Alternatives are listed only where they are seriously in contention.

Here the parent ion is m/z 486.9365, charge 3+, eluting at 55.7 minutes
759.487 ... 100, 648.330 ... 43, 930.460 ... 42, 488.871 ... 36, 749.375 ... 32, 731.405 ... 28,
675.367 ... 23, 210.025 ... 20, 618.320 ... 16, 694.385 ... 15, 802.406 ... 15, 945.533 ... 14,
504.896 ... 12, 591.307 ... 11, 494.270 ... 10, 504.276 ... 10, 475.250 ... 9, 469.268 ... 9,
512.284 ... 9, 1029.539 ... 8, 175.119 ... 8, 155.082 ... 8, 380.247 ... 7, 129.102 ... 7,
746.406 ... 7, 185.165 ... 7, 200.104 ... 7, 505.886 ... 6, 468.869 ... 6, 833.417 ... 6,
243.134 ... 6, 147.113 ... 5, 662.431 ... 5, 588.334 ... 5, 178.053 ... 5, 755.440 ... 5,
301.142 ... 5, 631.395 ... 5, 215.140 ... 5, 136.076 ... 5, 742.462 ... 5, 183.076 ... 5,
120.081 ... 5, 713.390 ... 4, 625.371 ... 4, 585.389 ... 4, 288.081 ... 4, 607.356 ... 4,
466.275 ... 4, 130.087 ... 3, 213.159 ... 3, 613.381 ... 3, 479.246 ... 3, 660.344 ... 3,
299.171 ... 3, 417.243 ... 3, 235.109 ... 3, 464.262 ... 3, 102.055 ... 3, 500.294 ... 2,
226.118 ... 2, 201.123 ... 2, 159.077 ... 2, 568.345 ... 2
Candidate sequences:
#1 VLAQVGAATGSSLER (0.99)
PTMs: none
Molecular formula: C61H107N19O22
Error: +2.6 ppm
Explained intensity: 30%
Bond coverage: 8 of 14
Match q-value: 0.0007
Protein: EF-hand domain-containing protein (CHLRE_15g641250v5, A8JHJ4)
Residues: 141-155
Protein's organism: Chlamydomonas reinhardtii
Order taken from the database: V1-L2, A3-G6, L13-E14
Ion assignments: immonium E = 102.055, y1 = 175.119, a2 = 185.165, internal GAA = 200.104, b2 = 213.159, internal AQV = 299.171, y3 = 417.243, y4 = 504.276, b6 = 568.345, y5 = 591.307, y6 = 648.330, y7 = 749.375, y8-H2O = 802.406, y10-H2O = 930.460, y11-H2O = 1029.539

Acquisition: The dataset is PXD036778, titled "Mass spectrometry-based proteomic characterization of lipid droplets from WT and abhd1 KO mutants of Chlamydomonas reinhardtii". This sample is of Chlamydomonas reinhardtii origin. Sample conditions: material: isolated lipid droplets; treatment: nitrogen starvation; genotype: wild type. Proteins were subjected to digestion with trypsin. Instrument used: Q Exactive HF.